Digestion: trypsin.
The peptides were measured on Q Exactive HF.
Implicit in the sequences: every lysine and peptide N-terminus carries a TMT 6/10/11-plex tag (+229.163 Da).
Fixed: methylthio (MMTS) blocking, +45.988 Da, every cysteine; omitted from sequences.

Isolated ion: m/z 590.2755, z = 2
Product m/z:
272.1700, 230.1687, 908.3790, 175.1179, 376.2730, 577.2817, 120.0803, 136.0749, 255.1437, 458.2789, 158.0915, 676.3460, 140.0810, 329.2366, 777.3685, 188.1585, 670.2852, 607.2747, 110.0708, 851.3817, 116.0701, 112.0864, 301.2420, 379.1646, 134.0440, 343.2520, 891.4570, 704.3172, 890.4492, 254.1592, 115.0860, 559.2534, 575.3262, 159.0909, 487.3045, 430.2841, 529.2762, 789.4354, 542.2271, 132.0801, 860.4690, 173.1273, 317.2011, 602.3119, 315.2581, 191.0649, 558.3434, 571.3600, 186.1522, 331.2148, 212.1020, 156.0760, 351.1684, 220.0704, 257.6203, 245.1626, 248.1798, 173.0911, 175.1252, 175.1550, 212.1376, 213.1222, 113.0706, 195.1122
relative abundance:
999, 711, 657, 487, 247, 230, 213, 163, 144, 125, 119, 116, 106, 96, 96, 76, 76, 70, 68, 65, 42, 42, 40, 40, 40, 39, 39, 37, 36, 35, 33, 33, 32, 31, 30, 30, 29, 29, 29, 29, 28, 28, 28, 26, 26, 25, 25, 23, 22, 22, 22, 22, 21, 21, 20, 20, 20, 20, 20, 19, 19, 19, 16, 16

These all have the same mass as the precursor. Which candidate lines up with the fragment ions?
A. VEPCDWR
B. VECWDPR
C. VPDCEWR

Candidate B: VECWDPR.

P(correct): 85%
Explained peaks:
mz,ion
175.1179,y1
272.1700,y2
329.2366,b1
458.2789,b2
607.2747,b3
908.3790,b5
158.0915,y1-NH3
254.1592,y2-H2O
255.1437,y2-NH3
301.2420,a1
430.2841,a2
112.0864,imm. R-NH3
159.0909,imm. W
230.1687,tag ion